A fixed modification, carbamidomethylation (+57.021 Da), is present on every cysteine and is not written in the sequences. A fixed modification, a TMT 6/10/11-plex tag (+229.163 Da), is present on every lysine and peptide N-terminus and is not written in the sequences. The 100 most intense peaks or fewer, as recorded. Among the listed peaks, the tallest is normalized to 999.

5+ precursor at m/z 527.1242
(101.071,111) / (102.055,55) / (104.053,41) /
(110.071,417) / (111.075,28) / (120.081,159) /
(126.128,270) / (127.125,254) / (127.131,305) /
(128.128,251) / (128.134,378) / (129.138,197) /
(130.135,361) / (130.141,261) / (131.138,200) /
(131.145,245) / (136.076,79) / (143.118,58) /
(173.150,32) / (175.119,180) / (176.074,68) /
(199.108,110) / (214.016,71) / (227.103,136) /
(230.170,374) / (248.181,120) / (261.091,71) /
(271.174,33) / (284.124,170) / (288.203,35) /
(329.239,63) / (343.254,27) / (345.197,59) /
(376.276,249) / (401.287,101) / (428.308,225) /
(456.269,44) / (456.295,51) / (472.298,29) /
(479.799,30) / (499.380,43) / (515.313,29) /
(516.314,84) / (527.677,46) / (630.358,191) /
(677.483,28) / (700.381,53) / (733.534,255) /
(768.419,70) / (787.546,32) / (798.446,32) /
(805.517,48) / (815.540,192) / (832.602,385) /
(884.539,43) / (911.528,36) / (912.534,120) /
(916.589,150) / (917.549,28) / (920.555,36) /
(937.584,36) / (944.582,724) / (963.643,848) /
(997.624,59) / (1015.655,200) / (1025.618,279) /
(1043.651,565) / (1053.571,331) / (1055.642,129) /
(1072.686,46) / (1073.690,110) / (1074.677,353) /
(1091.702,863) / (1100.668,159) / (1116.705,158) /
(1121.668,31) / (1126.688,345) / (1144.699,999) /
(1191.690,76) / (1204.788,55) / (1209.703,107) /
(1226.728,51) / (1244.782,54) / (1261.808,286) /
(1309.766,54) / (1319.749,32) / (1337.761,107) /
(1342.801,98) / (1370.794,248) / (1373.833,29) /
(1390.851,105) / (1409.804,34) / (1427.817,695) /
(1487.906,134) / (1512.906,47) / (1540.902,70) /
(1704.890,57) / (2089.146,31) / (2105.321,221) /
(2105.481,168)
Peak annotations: 376.276: y1+ +K, 733.534: y2+ +K, 832.602: y3+ +V, 963.643: y4+ +M, 1091.702: y5+ +Q, 1204.788: y6+ +L, 1261.808: y7+ +G, 1390.851: y8+ +E, 1487.906: y9+ +P, 345.197: b1+ +D, 815.540: b3+ +LK, 944.582: b4+ +E, 1043.651: b5+ +V, 1144.699: b6+ +T, 1370.794: b8+ +PE, 1427.817: b9+ +G, 1540.902: b10+ +L, 1074.677: y5-NH3+, 1244.782: y7-NH3+, 1373.833: y8-NH3+, 1126.688: b6-H2O+, 1409.804: b9-H2O+, 787.546: a3+, 916.589: a4+, 1015.655: a5+, 1116.705: a6+, 1342.801: a8+, 1512.906: a10+, 199.108: internal TP, 227.103: internal PE, 284.124: internal PEG, 101.071: Imm-Q, 102.055: Imm-E, 104.053: Imm-M, 230.170: intact tag, 126.128: tag reporter, 127.125: tag reporter, 127.131: tag reporter, 128.128: tag reporter, 128.134: tag reporter, 129.138: tag reporter, 130.135: tag reporter, 130.141: tag reporter, 131.138: tag reporter, 131.145: tag reporter
Candidate sequences:
1. DLKEVTPEGLQMVKK [confident, 99%]
Formula: C107[13C]16H211N23[15N]4O32S
Calculated mass: 2630.5852 Da
Error: -0.2 ppm
Bonds covered: 13 of 14
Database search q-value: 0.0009
Source protein: Bifunctional phosphoribosylaminoimidazole carboxylase/phosphoribosylaminoimidazole succinocarboxamide synthetase (PAICS, P22234)
Location: 233-247
Taxon: Homo sapiens
Order not fixed by the main ion series: L2-K3

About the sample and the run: The sample under study is from Homo sapiens. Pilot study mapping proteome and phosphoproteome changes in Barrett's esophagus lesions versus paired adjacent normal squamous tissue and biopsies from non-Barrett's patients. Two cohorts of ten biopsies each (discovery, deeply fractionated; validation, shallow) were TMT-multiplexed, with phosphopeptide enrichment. The sample: material: esophageal biopsy; multiplexed: Barrett's esophagus, paired adjacent normal and non-Barrett's control biopsies. Cleavage enzyme: trypsin. Data acquired on Q Exactive HF-X. The software merged each recognised isotope cluster into one peak at charge 1.